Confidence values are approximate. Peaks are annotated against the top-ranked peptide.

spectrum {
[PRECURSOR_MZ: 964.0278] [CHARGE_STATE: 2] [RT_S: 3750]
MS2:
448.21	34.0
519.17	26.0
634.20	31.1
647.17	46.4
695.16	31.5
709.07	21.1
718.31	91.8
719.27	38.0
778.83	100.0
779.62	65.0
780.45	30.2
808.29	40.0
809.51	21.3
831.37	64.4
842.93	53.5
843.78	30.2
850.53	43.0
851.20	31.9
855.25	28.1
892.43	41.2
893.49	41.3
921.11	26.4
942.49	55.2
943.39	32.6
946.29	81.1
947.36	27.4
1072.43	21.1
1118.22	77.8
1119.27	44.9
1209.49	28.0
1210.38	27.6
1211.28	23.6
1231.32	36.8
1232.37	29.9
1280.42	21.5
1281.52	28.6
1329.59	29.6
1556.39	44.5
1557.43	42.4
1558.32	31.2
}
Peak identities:
| m/z | ion |
|---|---|
| 448.21 | y4 |
| 519.17 | y5 |
| 647.17 | y6 |
| 718.31 | y7 |
| 831.37 | y8 |
| 1072.43 | y10 |
| 1329.59 | y12 |
| 850.53 | y15(2+) |
| 855.25 | b7 |
| 1209.49 | b10 |
| 1280.42 | b11 |
| 709.07 | b6-NH3 |
| 719.27 | y7 iso1 |
Best candidate: VQQLEQELQIAQATVTK - almost certain, 99%
Formula: C83H143N23O29
Theoretical neutral mass: 1926.0422 Da
Share of listed intensity explained: 30%
Cleavages seen: 8 of 16
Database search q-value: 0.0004
Measured neutral mass: 1926.041 Da

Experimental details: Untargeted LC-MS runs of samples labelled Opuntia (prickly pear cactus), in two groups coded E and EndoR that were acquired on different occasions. The sample was digested using trypsin. Fragmentation method: CID. Low-resolution MS/MS; allow 0.5 m/z on fragment masses.